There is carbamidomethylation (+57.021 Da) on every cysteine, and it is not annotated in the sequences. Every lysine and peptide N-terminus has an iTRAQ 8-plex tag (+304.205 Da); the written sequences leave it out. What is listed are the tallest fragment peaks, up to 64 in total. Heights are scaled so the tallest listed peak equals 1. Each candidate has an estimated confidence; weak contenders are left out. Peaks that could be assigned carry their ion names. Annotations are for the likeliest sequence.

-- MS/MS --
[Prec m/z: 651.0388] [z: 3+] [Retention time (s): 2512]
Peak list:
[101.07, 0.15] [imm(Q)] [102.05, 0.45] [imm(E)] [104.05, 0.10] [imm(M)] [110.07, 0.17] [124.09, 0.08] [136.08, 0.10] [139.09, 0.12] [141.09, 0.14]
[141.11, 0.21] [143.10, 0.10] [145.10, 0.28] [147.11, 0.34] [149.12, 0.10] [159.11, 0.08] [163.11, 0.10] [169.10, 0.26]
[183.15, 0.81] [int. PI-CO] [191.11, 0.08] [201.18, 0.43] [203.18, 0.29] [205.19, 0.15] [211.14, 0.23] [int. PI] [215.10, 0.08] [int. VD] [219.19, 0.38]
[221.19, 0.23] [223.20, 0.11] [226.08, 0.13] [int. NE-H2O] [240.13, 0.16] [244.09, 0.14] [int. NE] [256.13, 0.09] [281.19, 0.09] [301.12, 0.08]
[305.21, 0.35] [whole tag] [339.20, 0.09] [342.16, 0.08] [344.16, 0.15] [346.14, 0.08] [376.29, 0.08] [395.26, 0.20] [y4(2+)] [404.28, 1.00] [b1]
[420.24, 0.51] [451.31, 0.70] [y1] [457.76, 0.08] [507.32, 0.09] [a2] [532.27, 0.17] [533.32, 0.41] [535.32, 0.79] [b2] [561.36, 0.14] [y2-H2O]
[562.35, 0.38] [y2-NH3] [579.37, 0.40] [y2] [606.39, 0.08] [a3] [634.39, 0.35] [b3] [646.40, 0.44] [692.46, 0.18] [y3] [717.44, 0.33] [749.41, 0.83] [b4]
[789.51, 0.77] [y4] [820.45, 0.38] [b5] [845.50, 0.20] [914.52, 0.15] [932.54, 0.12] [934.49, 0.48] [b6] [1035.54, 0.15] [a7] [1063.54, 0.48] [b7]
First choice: VMVDANEVPIQK - 99%
Molecular formula: C72[13C]14H147N21[15N]2O25S; Theoretical neutral mass: 1950.1070 Da; Error: -6.3 ppm; Matched intensity: 58%; Bond coverage: 11 of 11

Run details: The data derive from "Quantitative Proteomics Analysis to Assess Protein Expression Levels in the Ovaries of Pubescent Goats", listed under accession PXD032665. The sample was sourced from Capra hircus. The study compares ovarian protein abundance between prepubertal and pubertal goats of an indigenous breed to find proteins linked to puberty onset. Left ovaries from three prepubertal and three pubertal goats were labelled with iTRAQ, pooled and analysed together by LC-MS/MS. Sample conditions: strain: Anhui white goat; material: ovary; itraq mix: prepubertal and pubertal ovaries. Proteins were digested with trypsin. Instrument used: Q Exactive HF.